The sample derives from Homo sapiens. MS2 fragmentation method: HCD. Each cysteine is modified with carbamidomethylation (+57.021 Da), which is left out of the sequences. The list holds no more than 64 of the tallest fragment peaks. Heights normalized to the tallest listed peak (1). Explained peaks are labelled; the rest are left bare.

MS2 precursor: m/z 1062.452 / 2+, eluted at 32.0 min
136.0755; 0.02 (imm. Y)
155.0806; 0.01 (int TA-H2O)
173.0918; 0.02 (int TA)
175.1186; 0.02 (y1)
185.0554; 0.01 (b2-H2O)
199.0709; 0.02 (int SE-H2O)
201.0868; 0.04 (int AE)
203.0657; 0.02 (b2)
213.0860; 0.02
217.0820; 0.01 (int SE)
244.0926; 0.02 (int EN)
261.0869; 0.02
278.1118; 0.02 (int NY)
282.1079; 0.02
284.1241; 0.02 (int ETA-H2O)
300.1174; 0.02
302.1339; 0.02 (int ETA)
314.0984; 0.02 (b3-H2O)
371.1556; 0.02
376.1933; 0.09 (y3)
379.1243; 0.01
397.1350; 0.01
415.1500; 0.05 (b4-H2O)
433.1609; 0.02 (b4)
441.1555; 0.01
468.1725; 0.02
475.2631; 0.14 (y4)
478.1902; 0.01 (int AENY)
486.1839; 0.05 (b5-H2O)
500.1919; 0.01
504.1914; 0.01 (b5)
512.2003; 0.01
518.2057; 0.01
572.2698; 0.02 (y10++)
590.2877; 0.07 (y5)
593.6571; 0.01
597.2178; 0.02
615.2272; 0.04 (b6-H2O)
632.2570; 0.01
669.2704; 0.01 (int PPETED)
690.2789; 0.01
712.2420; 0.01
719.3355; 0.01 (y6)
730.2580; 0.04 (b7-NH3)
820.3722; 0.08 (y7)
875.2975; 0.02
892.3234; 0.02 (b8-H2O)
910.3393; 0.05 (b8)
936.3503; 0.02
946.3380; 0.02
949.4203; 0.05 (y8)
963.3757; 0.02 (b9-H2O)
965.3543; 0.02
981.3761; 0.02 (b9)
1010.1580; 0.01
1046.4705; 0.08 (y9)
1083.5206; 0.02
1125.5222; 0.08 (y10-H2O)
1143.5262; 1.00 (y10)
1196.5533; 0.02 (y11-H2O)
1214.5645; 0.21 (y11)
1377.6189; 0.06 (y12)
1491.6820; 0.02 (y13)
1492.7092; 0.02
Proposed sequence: DSETAENYAPPETEDVSNR
Assignment confidence: 0.99
PTMs: none
Molecular formula: C86H130N24O39
Theoretical neutral mass: 2122.8927 Da
Intensity explained: 87%
Backbone bonds with an ion: 15 of 18
Source protein: Sperm acrosome membrane-associated protein 1 (SPACA1, Q9HBV2)
Residues: 55-73
Protein's organism: Homo sapiens
Precursor neutral mass: 2122.889 Da
Residues the ladder does not order: D1-S2, E3-T4, S17-N18